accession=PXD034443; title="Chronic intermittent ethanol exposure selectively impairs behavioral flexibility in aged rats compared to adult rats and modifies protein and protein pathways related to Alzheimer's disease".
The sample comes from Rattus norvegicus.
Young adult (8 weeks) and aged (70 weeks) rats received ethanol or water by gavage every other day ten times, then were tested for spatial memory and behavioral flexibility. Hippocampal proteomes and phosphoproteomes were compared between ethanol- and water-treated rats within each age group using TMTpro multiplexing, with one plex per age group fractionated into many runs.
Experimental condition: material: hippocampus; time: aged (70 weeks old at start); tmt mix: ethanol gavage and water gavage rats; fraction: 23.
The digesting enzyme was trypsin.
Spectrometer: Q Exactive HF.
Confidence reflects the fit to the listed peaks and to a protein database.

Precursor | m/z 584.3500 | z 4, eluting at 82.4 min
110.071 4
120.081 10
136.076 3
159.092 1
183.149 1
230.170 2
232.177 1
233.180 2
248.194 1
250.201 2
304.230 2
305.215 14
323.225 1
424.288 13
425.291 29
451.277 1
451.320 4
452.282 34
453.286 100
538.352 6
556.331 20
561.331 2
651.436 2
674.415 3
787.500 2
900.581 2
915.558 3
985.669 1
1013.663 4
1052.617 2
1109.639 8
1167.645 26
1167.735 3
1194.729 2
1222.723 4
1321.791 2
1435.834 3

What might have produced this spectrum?
#1 (tmtpro)-GAGALLQHGLVNFTLSK(tmtpro) - 99%

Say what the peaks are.
immonium H 110.07, immonium F 120.08, tag ion 305.22, y1 451.32, y2 538.35, b4 561.33, y3 651.44, b5 674.42, b6 787.50, b7 915.56, b8 1052.62, b9 1109.64, a10 1194.73, b10 1222.72, b11 1321.79, b12 1435.83